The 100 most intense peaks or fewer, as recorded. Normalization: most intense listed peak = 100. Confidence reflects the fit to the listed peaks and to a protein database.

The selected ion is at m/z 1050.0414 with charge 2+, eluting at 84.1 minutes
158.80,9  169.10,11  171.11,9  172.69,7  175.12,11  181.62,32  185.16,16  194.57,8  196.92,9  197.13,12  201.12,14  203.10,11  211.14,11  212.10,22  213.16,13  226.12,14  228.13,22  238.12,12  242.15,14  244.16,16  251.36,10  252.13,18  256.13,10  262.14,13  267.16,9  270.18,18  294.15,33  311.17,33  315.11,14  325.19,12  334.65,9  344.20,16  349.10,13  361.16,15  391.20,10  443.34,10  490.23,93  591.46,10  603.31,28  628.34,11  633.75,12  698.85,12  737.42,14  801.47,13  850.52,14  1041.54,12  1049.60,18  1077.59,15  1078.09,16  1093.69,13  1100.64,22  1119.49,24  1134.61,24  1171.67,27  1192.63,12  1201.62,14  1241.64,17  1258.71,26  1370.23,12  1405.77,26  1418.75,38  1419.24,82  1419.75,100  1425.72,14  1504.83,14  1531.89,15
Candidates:
#1 VIGMC[+57.0215]LYQGLFTIIPMDK (confidence 0.90)
PTMs: carbamidomethylation on C5; Chemical formula: C96H155N21O25S3; Explained intensity: 21%; Protein: DNA damage-binding protein 1 (pic, Q9XYZ5); Location: 130-147; Measured neutral mass: 2098.068 Da
Peak labels: 490.23 y4 | 603.31 y5 | 1134.61 y10 | 270.18 b3 | 185.16 a2 | 1077.59 y9 | 1425.72 y12 | 213.16 b2 | 349.10 internal GMC[+57.0215] | 262.14 y2 | 1041.54 p-NH3++
Likely also present: LGIPTLVFSAGLGNSVVSVLR/2 at m/z 1050.12, with 171.11 b2 | 175.12 y1 | 1100.64 y11 | 1171.67 y12 | 1258.71 y13 | 1405.77 y14

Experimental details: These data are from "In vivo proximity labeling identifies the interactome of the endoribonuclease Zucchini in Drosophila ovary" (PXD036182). The sample comes from Drosophila melanogaster. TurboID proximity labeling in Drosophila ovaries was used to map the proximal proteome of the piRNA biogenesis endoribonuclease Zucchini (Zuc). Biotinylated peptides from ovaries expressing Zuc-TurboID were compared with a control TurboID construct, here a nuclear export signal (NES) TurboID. Experimental condition: material: ovary; genotype: transgenic Zucchini-TurboID; treatment: bait: Zucchini-TurboID; extract: streptavidin-enriched biotinylated peptides. Peptides were generated by digestion with trypsin. MS/MS on Orbitrap Eclipse, fragmentation by HCD.